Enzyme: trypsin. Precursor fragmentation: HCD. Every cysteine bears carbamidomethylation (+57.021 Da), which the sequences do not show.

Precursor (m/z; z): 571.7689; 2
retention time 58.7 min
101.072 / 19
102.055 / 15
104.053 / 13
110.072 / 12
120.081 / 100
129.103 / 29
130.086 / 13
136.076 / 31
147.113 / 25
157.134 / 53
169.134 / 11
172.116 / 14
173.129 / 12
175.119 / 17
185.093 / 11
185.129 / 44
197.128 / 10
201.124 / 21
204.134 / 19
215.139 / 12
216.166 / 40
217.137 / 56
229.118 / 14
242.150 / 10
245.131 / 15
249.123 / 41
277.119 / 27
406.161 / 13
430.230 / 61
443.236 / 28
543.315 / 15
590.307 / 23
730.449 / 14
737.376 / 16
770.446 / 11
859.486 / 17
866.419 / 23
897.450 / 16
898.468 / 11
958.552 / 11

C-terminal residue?
R, that is, arginine.

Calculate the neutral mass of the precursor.
1141.523 Da. Working: subtract the proton mass 1.00728 from the m/z, then multiply by 2.

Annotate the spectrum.
102.06 = imm(E), 120.08 = imm(F), 175.12 = y1, 249.12 = a2, 277.12 = b2, 406.16 = b3, 443.24 = y5, 590.31 = y6, 737.38 = y7, 866.42 = y8

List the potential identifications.
FEEFFGPGGR (confidence 0.99)